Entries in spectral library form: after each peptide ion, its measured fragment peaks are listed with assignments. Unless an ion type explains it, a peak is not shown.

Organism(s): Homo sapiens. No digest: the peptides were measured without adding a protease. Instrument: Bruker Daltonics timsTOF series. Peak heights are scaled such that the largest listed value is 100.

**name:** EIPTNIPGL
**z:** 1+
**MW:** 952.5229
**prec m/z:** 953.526
peak_mz       I(rel) (%)    ion
=========================================
286.172       14            y3
295.135       19            internal-PTN-H2O
313.146       47            internal-PTN
423.212       4             b4-H2O
426.230       86            internal-IPTN
527.276       11            a5
537.263       15            b5-H2O
538.247       23            b5-NH3
555.272       81            b5
596.328       3             y6-H2O
640.362       23            a6
650.345       53            b6-H2O
651.332       11            b6-NH3
668.356       100           b6
693.390       4             y7-H2O
694.371       6             y7-NH3
711.397       54            y7
748.382       2             b7-NH3
765.408       4             b7
822.431       2             b8
936.487       2             precursor-NH3
$$$$
Match confidence: 0.99

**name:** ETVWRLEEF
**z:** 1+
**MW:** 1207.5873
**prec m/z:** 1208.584
peak_mz       I(rel) (%)    ion
=========================================
655.312       9             b5-NH3
672.342       17            b5
693.349       14            y5
785.418       9             b6
914.460       18            b7
1026.483      8             b8-NH3
1043.498      35            b8
1061.520      56            y8-H2O
1079.544      9             y8
1190.581      100           precursor-H2O
$$$$
Match confidence: 0.99